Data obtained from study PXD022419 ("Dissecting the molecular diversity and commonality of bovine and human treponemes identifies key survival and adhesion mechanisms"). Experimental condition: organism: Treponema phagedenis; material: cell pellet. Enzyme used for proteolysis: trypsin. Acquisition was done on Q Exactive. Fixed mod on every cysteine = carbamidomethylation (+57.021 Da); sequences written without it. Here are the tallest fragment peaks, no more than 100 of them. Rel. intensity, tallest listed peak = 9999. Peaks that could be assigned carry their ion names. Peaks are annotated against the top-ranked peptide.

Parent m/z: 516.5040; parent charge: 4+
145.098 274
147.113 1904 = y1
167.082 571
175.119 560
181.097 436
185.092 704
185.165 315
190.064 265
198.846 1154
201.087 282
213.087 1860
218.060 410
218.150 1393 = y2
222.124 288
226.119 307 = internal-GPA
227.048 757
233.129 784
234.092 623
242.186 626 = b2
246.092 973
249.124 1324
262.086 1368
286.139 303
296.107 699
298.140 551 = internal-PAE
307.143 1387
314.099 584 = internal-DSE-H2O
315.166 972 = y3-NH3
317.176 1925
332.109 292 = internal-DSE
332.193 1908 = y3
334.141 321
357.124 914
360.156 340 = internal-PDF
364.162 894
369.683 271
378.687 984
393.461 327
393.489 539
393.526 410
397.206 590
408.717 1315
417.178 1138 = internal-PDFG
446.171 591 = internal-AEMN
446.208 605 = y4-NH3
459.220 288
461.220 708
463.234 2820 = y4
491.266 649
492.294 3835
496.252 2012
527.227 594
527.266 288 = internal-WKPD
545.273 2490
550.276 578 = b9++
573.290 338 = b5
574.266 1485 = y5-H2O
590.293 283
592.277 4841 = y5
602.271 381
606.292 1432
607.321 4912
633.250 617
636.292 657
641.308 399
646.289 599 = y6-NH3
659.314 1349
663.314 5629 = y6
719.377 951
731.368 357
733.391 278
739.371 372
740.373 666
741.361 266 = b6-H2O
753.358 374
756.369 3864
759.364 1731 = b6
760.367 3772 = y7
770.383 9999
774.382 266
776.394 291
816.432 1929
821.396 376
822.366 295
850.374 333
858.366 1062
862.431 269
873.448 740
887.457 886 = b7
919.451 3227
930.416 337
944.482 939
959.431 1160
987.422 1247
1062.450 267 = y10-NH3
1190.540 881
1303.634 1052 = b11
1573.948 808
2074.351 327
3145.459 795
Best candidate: IKDSEWKPDFGPAEMNAK (prob. 0.99)
Mods: none; Calculated mass: 2061.9830 Da; Precursor mass error: +1.9 ppm; Matched intensity: 32%; Bond coverage: 12 of 17; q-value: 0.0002